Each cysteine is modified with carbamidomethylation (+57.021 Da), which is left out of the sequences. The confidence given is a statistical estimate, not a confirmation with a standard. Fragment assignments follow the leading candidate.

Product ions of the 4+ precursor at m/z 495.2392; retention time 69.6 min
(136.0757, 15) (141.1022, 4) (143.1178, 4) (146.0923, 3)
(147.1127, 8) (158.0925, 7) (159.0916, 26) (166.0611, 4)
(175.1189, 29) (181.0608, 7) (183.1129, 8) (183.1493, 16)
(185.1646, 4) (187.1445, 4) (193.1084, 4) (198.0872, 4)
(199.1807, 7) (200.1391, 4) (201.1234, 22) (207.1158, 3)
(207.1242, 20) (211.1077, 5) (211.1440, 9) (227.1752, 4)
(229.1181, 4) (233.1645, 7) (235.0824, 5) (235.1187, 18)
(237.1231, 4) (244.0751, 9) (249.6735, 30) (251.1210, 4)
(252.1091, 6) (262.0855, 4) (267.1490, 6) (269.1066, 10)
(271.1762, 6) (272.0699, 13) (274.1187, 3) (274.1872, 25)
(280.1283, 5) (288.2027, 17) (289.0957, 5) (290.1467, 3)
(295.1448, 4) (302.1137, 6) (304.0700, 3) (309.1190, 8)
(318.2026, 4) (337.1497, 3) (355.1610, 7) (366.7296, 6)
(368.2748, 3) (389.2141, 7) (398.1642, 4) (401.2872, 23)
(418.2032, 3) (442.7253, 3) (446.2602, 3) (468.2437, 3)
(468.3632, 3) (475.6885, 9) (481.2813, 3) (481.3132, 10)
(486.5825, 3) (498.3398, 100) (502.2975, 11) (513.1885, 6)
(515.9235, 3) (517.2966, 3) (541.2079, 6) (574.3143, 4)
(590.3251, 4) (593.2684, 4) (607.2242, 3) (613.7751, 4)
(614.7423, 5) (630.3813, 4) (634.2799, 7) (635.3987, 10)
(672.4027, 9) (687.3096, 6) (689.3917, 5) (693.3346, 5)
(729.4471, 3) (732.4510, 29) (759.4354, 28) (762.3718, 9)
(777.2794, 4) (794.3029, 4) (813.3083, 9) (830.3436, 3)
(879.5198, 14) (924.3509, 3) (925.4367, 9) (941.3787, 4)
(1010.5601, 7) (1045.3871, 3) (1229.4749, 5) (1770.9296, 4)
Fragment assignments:
498.3398,y4
249.6735,y4²⁺
732.4510,y6
175.1189,y1
159.0916,W immonium
401.2872,y3
207.1242,int. PH-CO
235.1187,int. PH
288.2027,y2
183.1493,int. PI-CO
879.5198,y7
272.0699,b2-NH3
481.3132,y4-NH3
269.1066,int. HM
635.3987,y5
813.3083,b6-H2O
475.6885,b7-H2O²⁺
211.1440,int. PI
925.4367,y14²⁺
158.0925,y1-NH3
199.1807,int. II-CO
1010.5601,y8
252.1091,int. NH
271.1762,y2-NH3
541.2079,b8-H2O²⁺
513.1885,b4-H2O
366.7296,y6²⁺
289.0957,b2
614.7423,b9-H2O²⁺
318.2026,y5²⁺
574.3143,y9²⁺
227.1752,int. II
Candidates:
- QCQNWNHMFPHPIIR	confident
Modifications: only the fixed ones | Formula: C88H128N28O21S2 | Theoretical neutral mass: 1976.9250 Da | Precursor mass error: +1.3 ppm | Source protein: Prothrombin (f2, A0A8C4GZK5) | Organism: Dicentrarchus labrax | Precursor neutral mass: 1976.928 Da | Order taken from the database: Q3-N6

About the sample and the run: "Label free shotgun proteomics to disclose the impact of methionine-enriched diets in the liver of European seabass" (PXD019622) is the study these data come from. This one is from Dicentrarchus labrax. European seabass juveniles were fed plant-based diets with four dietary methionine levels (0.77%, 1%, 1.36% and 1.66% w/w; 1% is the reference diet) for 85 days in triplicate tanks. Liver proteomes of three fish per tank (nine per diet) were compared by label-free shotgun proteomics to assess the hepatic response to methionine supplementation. Experimental condition: material: liver; time: 85 days of feeding. Protease for the digest: trypsin. Analysis was carried out on Q Exactive.